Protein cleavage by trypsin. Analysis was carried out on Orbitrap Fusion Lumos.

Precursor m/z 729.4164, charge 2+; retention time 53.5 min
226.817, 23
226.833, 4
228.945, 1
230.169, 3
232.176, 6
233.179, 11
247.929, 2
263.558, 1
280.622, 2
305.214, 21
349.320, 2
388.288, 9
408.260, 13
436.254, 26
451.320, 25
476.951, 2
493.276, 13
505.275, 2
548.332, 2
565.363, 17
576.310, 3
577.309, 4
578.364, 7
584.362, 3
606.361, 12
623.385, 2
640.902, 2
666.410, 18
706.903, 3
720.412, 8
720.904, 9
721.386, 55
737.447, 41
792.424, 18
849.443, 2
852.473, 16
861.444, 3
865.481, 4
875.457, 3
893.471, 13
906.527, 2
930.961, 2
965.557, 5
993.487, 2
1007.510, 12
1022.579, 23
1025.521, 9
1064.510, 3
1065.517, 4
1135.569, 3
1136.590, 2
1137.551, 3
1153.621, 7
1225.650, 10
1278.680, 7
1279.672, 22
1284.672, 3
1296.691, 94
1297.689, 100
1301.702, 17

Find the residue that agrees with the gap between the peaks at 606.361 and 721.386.
Taking the difference yields 115.025, in agreement with aspartate (D), residue mass 115.027.

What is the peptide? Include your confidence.
[TMTpro]-MGLDATNK[TMTpro] (prob. 0.99)

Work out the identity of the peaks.
305.21 → whole tag
408.26 → a1
436.25 → b1
451.32 → y1
493.28 → b2
548.33 → y2-NH3
565.36 → y2
578.36 → a3
606.36 → b3
666.41 → y3
720.41 → parent-H2O 2+
720.90 → parent-NH3 2+
721.39 → b4
737.45 → y4
792.42 → b5
852.47 → y5
865.48 → a6
875.46 → b6-H2O
893.47 → b6
965.56 → y6
1007.51 → b7
1022.58 → y7

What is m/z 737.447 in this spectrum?
m/z 737.447 is identified as y4, representing the last 4 residues (ATNK), charge 1+.